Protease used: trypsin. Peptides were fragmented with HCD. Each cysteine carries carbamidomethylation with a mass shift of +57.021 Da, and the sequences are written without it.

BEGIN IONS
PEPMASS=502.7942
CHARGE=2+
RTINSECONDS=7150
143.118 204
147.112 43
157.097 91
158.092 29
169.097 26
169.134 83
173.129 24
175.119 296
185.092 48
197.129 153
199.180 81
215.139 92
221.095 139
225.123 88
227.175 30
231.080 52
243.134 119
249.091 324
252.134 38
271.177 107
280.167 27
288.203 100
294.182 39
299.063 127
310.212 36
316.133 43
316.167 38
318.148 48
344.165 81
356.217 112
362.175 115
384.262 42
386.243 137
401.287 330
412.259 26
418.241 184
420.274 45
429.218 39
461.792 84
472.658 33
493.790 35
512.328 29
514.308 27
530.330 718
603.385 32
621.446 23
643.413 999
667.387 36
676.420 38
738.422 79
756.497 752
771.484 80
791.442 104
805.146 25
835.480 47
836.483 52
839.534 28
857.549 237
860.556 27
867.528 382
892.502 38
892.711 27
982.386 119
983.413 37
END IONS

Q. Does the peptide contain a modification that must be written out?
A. Yes. Modification entry: oxidation on M1.

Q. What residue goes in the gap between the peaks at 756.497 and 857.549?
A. It works out to 101.052, which fits threonine (T) (residue mass 101.048).

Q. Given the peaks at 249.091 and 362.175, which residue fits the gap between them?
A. The difference is 113.084, which corresponds to leucine or isoleucine (L/I), residue mass 113.084.

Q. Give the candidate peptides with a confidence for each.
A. M(+15.99)TLLELIR, probability 0.99

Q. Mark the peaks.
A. {"175.119": "y1+", "288.203": "y2+", "401.287": "y3+", "530.330": "y4+", "643.413": "y5+", "756.497": "y6+", "857.549": "y7+", "249.091": "b2+", "362.175": "b3+", "158.092": "y1-NH3+", "271.177": "y2-NH3+", "384.262": "y3-NH3+", "839.534": "y7-H2O+", "420.274": "y7-H2O++", "185.092": "b2-CH4SO+", "231.080": "b2-H2O+", "344.165": "b3-H2O+", "221.095": "a2+", "493.790": "precursor-H2O++", "197.129": "internal-TL-H2O", "199.180": "internal-LL-CO", "215.139": "internal-TL", "225.123": "internal-LE-H2O", "227.175": "internal-LL", "243.134": "internal-LE", "356.217": "internal-LLE"}

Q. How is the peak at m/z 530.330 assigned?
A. Peak at m/z 530.330, assigned y4+: the last 4 residues (ELIR), charge 1+.

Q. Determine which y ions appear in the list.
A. y1, y2, y3, y4, y5, y6 and y7.